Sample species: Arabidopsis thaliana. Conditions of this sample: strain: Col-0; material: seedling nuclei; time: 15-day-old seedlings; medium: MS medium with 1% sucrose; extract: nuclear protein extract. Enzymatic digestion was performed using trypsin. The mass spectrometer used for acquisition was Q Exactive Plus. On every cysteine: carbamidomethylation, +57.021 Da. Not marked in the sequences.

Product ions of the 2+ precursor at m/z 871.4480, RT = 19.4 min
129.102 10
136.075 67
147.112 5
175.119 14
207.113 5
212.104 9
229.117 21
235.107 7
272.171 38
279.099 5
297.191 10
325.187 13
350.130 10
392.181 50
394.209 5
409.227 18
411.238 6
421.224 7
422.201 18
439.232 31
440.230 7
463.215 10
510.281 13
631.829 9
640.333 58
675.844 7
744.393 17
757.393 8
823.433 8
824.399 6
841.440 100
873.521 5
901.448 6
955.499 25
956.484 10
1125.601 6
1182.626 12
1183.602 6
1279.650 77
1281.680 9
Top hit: IDYAPGGLNPPHTHPR - 99%
PTMs: none; Formula: C78H116N24O22; Calculated mass: 1740.8696 Da; Precursor mass error: +6.8 ppm; Explained intensity: 85%; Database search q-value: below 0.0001
Labelled peaks:
imm(Y): 136.075
y1: 175.119
internal YA-CO: 207.113
internal NP: 212.104
b2: 229.117
internal YA: 235.107
y2: 272.171
internal DY: 279.099
internal LNP: 325.187
b3: 392.181
y3: 409.227
internal PGGLN: 439.232
b4: 463.215
y4: 510.281
y12-NH3^2+: 631.829
y12^2+: 640.333
y13^2+: 675.844
y6: 744.393
y14^2+: 757.393
y7-H2O: 823.433
y7: 841.440
b9: 901.448
y8: 955.499
y10: 1125.601
y11: 1182.626
y12: 1279.650